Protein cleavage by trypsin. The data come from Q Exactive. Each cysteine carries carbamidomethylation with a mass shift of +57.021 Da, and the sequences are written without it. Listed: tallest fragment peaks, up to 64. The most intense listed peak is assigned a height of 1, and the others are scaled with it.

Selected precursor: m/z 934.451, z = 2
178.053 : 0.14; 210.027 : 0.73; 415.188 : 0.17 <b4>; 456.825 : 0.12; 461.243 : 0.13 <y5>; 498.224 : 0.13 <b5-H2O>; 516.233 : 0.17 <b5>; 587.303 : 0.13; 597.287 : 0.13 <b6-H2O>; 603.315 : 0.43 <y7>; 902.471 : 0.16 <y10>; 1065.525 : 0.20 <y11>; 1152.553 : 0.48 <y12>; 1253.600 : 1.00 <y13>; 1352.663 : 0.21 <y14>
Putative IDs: {"IGDETVTSYDAIAAGDAAK": "90%"}
Elemental formula: C79H126N20O32
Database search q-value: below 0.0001
Precursor neutral mass: 1866.887 Da
Order not fixed by the main ion series: I1-E4, D10-I12, G15-K19